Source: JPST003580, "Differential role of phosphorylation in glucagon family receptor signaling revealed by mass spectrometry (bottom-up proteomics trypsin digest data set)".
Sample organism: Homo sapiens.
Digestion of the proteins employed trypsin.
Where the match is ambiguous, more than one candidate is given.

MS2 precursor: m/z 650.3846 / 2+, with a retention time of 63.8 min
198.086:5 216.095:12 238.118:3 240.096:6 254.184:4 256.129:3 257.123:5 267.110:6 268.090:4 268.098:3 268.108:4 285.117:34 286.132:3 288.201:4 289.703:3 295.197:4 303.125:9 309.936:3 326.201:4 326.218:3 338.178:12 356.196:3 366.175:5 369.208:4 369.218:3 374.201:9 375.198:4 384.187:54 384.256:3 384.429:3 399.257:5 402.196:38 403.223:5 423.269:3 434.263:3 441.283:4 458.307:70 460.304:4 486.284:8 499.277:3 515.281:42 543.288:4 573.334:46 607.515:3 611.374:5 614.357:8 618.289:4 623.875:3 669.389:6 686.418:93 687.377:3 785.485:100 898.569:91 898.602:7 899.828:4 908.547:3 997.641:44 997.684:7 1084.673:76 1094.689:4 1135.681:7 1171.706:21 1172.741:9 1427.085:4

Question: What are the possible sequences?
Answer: (cam)-ASSVLVIDGLLR, probability 0.90

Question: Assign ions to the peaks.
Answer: 198.086 -> b2-H2O | 216.095 -> b2 | 285.117 -> b3-H2O | 288.201 -> y2 | 303.125 -> b3 | 374.201 -> a4 | 384.187 -> b4-H2O | 384.256 -> y3-NH3 | 399.257 -> int. SVLV | 402.196 -> b4 | 441.283 -> y4-NH3 | 458.307 -> y4 | 515.281 -> b5 | 573.334 -> y5 | 614.357 -> b6 | 669.389 -> y6-NH3 | 686.418 -> y6 | 785.485 -> y7 | 898.569 -> y8 | 997.641 -> y9 | 1084.673 -> y10 | 1171.706 -> y11

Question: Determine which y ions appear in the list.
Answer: y2, y4, y5, y6, y7, y8, y9, y10 and y11.

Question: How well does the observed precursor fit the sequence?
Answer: m/z calculated: 650.3852. Resulting error: -0.9 ppm.